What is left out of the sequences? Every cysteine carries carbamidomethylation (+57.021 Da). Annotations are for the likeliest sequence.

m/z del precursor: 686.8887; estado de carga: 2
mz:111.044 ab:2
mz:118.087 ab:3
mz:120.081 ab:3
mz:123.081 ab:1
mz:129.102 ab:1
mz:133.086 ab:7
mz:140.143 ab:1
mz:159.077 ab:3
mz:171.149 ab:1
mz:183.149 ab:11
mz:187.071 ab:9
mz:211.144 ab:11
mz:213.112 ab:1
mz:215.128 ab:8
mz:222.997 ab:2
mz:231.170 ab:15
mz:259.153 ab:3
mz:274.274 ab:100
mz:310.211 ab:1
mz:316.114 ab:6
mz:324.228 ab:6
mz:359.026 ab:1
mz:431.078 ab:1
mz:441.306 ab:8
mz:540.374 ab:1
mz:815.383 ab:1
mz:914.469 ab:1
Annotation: y1 118.09 | immonium F 120.08 | a2 159.08 | b2 187.07 | y2 231.17 | internal VPI 310.21 | b3 316.11 | internal PIL 324.23 | y4 441.31 | y5 540.37 | b9-18 914.47
Top candidate: GEELFTGVVPILV (confident)
Modifications: none
Molecular formula: C65H105N13O19
Explained intensity: 27%
Cleavages seen: 6 of 12
Protein match: Green fluorescent protein (GFP, P42212)
Location: 4-16
Organism: Aequorea victoria
Peptide ends: one end was not made by the enzyme
Order taken from the database: G1-E2, L4-V8, P10-I11

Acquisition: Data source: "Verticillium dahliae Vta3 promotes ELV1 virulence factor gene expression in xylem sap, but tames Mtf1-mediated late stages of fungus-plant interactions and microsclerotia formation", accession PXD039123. Sample source (organism): Verticillium dahliae JR2. Recorded for this sample: strain: JR2; material: mycelium; medium: potato dextrose medium; time: 5 days growth; extract: GFP-Trap pull-down eluate. Digestion was done with trypsin. Instrument for these spectra: Q Exactive HF. Peaks come from MaxQuant's processed lists, in which most multiply charged fragments are given as 1+.